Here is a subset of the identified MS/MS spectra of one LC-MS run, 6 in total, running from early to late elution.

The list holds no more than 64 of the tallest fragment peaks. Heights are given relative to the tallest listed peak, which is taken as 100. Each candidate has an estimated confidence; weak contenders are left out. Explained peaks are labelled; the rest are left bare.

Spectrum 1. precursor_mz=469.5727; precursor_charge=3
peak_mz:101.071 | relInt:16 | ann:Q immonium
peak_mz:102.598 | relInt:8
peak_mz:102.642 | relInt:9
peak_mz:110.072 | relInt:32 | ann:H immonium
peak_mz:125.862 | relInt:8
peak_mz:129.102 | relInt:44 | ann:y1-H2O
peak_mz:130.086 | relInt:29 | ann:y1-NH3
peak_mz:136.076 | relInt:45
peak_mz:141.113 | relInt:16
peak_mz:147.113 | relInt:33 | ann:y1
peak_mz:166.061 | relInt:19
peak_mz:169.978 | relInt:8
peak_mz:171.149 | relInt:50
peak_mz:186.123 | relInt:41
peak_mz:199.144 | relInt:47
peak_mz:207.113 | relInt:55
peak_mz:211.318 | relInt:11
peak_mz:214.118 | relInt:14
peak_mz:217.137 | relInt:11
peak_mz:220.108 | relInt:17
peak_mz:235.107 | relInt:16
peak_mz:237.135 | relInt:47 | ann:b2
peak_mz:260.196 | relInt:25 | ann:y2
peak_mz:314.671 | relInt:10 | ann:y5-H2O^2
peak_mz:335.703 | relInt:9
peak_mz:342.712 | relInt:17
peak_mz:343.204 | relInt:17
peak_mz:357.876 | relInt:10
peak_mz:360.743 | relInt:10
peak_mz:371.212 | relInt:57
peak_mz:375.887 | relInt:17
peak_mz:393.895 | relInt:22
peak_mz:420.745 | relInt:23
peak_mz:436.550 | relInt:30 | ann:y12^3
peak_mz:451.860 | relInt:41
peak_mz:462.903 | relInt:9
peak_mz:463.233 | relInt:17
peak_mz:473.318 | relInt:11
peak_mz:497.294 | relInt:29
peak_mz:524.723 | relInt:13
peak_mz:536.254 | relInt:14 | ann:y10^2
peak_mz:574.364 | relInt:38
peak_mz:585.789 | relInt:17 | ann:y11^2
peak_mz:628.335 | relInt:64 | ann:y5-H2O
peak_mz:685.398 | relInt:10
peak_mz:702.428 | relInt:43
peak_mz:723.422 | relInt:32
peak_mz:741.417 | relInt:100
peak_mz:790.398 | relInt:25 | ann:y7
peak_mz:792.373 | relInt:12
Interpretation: VHVSGHGSQEELK - probable, 90%

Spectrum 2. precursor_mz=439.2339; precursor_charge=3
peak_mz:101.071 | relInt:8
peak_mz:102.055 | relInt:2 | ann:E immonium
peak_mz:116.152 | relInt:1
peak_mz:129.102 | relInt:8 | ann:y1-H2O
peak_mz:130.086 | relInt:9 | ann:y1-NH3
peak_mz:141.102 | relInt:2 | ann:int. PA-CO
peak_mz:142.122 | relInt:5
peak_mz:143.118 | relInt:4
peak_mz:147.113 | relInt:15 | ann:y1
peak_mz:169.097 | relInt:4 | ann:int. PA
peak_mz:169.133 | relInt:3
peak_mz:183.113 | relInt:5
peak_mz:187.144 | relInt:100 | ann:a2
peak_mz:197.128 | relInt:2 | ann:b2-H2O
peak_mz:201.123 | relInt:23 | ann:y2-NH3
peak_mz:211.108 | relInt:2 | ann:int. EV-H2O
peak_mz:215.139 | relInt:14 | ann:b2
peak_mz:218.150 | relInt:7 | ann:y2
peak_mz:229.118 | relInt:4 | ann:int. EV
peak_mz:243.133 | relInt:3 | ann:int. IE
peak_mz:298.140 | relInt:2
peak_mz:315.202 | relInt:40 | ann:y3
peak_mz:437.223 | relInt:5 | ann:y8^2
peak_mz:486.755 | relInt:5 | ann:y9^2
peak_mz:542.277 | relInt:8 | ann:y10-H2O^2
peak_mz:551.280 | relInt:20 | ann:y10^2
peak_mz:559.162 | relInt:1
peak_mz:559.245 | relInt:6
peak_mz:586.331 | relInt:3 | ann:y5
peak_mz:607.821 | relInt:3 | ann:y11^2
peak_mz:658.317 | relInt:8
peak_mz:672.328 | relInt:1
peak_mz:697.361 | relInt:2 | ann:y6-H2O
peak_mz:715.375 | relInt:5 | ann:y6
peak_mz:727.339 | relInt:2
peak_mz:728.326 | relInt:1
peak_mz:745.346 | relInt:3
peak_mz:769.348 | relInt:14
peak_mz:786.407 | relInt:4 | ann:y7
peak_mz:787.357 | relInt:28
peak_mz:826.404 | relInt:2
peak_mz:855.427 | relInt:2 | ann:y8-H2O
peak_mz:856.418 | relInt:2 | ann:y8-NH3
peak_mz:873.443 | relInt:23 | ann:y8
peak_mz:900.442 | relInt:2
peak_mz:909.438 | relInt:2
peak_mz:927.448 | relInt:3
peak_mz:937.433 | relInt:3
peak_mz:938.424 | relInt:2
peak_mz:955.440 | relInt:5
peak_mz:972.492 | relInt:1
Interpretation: TIEVSAERDPAK - secure, 99%

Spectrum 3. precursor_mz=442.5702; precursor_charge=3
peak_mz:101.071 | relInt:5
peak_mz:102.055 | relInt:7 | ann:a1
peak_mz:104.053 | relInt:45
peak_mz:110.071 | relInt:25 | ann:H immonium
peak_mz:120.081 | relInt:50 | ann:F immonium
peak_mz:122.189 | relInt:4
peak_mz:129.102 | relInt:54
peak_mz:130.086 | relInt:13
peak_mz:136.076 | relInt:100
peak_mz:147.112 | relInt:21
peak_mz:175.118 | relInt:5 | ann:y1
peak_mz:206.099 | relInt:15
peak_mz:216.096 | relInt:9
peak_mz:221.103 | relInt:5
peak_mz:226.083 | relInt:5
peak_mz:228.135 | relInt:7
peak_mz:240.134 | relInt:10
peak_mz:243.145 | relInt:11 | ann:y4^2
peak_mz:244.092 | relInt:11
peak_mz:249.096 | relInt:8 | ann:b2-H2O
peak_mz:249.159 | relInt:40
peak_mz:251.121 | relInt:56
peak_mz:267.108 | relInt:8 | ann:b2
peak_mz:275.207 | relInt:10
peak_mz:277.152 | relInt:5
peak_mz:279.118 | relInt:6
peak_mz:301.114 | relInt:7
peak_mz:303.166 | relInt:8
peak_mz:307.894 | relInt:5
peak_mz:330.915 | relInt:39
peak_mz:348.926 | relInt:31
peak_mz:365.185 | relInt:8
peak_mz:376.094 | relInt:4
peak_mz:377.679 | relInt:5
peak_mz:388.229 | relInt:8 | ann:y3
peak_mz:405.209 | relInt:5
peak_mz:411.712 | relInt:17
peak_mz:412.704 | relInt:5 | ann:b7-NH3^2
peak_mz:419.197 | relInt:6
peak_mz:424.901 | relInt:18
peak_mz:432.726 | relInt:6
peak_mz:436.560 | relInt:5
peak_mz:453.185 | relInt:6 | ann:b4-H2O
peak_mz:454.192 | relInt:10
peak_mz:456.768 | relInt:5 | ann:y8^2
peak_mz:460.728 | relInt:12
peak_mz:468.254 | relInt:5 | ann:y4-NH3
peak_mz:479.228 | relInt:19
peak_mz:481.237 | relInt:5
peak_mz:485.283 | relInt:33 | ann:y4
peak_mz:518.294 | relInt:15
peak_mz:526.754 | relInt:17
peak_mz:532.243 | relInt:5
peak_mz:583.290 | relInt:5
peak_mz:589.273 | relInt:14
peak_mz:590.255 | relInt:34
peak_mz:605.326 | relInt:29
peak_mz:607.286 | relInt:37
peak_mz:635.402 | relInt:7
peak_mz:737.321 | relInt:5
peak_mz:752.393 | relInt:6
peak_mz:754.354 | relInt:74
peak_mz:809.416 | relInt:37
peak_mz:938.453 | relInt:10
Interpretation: EHFGLEKPVNR - secure, 98%
Looks chimeric with: YLNEGFSGGEKK (3+), giving 147.112: y1, 275.207: y2, 277.152: b2, 518.294: y5, 605.326: y6, 752.393: y7, 809.416: y8, 938.453: y9

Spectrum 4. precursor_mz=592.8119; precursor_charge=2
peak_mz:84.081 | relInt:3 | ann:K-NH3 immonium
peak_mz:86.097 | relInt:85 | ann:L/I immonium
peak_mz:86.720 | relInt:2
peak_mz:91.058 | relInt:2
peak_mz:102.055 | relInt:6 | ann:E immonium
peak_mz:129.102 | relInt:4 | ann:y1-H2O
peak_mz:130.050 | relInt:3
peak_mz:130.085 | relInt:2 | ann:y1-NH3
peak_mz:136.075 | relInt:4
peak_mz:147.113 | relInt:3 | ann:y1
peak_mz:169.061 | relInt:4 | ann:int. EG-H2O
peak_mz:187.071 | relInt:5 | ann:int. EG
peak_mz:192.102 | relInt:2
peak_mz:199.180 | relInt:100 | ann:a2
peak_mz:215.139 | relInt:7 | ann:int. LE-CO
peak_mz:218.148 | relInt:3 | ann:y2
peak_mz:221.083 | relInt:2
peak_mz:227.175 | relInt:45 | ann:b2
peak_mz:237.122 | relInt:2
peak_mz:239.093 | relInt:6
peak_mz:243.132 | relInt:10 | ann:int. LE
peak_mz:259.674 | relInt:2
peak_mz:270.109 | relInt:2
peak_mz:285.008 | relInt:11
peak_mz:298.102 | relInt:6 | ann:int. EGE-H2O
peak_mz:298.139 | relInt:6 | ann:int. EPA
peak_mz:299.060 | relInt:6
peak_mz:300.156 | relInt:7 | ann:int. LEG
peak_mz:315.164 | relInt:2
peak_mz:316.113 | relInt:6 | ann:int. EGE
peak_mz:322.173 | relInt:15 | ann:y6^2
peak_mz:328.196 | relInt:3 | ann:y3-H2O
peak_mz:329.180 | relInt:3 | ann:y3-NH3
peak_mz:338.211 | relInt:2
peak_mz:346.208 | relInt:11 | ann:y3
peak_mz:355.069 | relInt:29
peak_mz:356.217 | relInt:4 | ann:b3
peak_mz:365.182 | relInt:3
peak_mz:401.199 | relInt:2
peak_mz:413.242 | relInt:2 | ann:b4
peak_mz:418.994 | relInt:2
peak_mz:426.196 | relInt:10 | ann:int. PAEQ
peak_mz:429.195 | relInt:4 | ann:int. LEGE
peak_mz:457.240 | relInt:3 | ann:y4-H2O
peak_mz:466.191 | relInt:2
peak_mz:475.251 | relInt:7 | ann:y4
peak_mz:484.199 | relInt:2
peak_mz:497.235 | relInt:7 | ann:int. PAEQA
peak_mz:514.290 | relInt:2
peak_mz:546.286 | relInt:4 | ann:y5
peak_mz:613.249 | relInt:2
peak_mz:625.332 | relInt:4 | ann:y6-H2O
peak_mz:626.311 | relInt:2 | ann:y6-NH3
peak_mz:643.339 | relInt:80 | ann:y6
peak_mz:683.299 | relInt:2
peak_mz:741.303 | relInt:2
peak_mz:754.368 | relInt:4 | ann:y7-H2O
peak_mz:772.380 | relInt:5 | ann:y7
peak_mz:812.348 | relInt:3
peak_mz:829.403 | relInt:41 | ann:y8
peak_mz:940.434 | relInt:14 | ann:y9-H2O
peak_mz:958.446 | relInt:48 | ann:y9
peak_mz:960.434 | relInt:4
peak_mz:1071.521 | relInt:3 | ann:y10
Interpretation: LLEGEPAEQAK - secure, 99%

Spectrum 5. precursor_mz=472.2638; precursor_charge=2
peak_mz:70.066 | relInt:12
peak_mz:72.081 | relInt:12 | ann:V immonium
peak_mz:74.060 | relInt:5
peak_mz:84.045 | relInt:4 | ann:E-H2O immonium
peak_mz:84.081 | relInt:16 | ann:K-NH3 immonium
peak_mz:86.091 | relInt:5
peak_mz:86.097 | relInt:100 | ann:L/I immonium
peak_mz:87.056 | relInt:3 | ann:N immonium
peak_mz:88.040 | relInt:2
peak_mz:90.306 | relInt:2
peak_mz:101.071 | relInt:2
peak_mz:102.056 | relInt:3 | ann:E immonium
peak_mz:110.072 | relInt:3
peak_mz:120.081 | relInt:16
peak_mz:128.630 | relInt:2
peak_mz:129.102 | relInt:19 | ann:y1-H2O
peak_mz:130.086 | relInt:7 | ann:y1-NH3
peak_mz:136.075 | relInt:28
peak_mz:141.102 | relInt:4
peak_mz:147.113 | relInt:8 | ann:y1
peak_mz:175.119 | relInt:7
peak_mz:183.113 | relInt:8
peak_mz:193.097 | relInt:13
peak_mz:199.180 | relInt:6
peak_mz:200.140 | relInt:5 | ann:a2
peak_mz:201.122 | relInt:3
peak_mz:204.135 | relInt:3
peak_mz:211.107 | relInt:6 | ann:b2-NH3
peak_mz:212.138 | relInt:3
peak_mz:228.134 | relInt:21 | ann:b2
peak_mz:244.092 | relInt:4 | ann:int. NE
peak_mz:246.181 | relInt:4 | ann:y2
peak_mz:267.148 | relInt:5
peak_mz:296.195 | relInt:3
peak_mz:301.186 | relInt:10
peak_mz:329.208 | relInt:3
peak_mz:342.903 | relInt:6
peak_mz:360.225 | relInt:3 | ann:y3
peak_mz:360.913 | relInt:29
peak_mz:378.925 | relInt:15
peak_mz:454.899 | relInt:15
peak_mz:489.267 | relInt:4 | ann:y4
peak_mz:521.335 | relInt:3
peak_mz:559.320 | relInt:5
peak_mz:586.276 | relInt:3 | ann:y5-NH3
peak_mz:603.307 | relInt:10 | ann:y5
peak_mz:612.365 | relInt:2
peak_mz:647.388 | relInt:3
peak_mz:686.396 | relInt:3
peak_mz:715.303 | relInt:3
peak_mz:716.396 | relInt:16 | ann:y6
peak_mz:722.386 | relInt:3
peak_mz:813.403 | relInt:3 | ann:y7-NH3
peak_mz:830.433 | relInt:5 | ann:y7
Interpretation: LNINENVK - secure, 99%

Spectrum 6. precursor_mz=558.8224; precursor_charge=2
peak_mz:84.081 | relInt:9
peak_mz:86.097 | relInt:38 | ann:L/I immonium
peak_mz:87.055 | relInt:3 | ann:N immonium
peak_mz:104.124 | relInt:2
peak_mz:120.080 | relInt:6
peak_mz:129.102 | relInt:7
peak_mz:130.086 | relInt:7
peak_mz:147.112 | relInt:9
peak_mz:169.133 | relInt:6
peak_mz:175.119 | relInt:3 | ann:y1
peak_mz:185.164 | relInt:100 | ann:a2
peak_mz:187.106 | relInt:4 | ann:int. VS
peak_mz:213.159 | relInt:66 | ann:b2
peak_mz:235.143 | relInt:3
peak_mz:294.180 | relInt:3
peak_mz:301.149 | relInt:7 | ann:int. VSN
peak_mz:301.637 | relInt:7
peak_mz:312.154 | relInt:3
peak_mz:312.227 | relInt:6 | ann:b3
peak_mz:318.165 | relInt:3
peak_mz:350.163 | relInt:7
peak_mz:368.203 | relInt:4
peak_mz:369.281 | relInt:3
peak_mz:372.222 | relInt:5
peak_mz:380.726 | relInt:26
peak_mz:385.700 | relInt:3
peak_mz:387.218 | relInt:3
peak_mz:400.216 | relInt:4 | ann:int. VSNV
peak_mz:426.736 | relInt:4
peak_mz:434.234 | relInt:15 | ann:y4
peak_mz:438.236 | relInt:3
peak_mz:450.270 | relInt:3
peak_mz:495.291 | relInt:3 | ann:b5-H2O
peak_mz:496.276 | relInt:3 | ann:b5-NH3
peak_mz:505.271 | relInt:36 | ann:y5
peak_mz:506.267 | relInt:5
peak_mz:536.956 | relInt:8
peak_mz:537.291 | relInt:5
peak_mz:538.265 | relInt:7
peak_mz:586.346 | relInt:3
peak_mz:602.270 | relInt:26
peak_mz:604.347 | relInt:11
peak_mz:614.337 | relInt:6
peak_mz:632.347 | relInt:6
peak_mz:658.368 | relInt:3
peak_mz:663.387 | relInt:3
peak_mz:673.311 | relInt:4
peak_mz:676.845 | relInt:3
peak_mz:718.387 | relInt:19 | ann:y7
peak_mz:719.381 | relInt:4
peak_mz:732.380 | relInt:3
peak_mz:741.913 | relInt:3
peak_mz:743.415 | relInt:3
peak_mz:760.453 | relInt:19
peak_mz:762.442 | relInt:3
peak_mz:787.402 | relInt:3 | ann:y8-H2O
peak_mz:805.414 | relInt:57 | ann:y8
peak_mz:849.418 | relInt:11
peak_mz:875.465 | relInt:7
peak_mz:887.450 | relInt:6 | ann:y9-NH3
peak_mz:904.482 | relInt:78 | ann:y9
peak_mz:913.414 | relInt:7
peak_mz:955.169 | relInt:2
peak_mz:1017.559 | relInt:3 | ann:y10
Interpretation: VIVSNVAGTTR - secure, 99%

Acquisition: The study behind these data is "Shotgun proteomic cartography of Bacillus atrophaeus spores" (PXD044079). The sample was obtained from Bacillus atrophaeus ATCC 9372. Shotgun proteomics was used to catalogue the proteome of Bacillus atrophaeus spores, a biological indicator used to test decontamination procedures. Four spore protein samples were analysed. Sample conditions: strain: ATCC 9372; material: spores; extract: SDS-PAGE single band, trypsin digest. Proteolysis was carried out with trypsin. Source instrument: Q Exactive HF.